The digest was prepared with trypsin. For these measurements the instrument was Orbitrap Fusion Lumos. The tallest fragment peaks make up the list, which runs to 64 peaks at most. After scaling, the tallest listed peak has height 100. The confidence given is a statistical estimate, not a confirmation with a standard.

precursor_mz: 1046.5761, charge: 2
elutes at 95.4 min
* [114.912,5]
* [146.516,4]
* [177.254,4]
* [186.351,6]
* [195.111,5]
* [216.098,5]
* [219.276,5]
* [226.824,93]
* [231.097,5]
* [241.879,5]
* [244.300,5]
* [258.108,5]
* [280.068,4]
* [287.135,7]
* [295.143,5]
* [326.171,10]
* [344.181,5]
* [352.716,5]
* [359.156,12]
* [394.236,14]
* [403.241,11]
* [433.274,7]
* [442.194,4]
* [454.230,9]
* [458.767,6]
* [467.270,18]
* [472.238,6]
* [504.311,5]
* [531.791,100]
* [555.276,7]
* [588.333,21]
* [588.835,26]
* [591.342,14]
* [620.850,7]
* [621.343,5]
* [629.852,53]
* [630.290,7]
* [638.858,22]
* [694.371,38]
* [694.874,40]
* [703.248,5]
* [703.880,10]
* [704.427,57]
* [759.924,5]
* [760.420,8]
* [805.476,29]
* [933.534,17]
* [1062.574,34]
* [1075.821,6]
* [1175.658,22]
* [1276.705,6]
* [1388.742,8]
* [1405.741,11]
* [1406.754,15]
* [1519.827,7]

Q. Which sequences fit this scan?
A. (+304.21)-QASITQELTEIVSGAAAV (99%)

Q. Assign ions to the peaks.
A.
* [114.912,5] [n/a]
* [146.516,4] [n/a]
* [177.254,4] [n/a]
* [186.351,6] [n/a]
* [195.111,5] [n/a]
* [216.098,5] [internal SGA]
* [219.276,5] [n/a]
* [226.824,93] [n/a]
* [231.097,5] [n/a]
* [241.879,5] [n/a]
* [244.300,5] [n/a]
* [258.108,5] [n/a]
* [280.068,4] [n/a]
* [287.135,7] [internal SGAA]
* [295.143,5] [n/a]
* [326.171,10] [internal ELT-H2O]
* [344.181,5] [internal ELT]
* [352.716,5] [n/a]
* [359.156,12] [internal TQE]
* [394.236,14] [n/a]
* [403.241,11] [n/a]
* [433.274,7] [b1]
* [442.194,4] [n/a]
* [454.230,9] [n/a]
* [458.767,6] [n/a]
* [467.270,18] [n/a]
* [472.238,6] [internal ITQE]
* [504.311,5] [b2]
* [531.791,100] [n/a]
* [555.276,7] [n/a]
* [588.333,21] [n/a]
* [588.835,26] [n/a]
* [591.342,14] [b3]
* [620.850,7] [n/a]
* [621.343,5] [n/a]
* [629.852,53] [n/a]
* [630.290,7] [n/a]
* [638.858,22] [n/a]
* [694.371,38] [n/a]
* [694.874,40] [n/a]
* [703.248,5] [n/a]
* [703.880,10] [n/a]
* [704.427,57] [b4]
* [759.924,5] [n/a]
* [760.420,8] [n/a]
* [805.476,29] [b5]
* [933.534,17] [b6]
* [1062.574,34] [b7]
* [1075.821,6] [n/a]
* [1175.658,22] [b8]
* [1276.705,6] [b9]
* [1388.742,8] [y14]
* [1405.741,11] [b10]
* [1406.754,15] [b10+i]
* [1519.827,7] [n/a]

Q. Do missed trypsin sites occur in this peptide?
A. No.

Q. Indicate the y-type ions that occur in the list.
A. y14.